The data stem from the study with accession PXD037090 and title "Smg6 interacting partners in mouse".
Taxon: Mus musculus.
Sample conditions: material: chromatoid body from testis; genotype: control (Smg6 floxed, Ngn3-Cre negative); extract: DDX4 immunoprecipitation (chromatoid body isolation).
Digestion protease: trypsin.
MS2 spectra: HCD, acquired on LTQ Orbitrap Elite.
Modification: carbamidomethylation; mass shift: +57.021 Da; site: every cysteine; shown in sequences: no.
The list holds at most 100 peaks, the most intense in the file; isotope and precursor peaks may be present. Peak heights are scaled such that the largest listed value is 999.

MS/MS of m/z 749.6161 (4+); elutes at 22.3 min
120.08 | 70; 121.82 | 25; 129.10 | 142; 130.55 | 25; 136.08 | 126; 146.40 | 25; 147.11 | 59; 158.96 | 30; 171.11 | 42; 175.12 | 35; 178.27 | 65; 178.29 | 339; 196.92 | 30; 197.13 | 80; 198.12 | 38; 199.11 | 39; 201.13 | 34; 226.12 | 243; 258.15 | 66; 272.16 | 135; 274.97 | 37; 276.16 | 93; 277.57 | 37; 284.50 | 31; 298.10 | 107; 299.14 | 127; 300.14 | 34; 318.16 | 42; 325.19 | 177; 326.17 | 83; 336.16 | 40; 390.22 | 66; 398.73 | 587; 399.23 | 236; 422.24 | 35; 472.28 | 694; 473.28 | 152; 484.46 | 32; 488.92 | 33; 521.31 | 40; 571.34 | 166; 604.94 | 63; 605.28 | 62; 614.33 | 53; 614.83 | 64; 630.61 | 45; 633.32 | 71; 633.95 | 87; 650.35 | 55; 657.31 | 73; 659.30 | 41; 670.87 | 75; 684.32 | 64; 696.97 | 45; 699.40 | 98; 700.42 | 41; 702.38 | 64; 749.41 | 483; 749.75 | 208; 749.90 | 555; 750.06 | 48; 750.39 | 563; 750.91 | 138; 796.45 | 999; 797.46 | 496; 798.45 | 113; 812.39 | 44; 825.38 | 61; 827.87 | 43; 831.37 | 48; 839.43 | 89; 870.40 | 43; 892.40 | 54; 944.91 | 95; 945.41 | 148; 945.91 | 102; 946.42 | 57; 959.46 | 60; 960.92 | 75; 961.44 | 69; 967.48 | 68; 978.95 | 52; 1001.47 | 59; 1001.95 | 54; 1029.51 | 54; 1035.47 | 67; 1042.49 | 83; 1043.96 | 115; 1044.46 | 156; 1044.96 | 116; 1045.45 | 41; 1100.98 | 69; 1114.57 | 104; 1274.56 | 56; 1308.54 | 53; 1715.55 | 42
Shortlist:
1. TPHCFLTGHGAEKFAEDMGIPQVPVEK: highly likely
Modifications: only the fixed ones | Theoretical neutral mass: 2994.4368 Da | Mass error: -0.5 ppm | Matched intensity: 48% | Cleavages seen: 9 of 26 | Organism: Mus musculus
Peak annotations: immonium F 120.08 | y1-H2O 129.10 | y1 147.11 | a2 171.11 | internal VP 197.13 | internal PQ-CO 198.12 | b2 199.11 | internal PQ 226.12 | y2-H2O 258.15 | internal LTG 272.16 | y2 276.16 | internal HC 298.10 | b3-H2O 318.16 | internal PQV 325.19 | b3 336.16 | y7-NH3^2+ 390.22 | y7^2+ 398.73 | y7^2+ 13C 399.23 | internal PQVP 422.24 | y4 472.28 | y4 13C 473.28 | internal PQVPV 521.31 | y5 571.34 | internal PQVPVE 650.35 | y6 699.40 | y7 796.45 | y7 13C 797.46 | b19^2+ 1043.96 | b19^2+ 13C 1044.46 | b19^2+ 13C2 1044.96 | b19^2+ 13C3 1045.45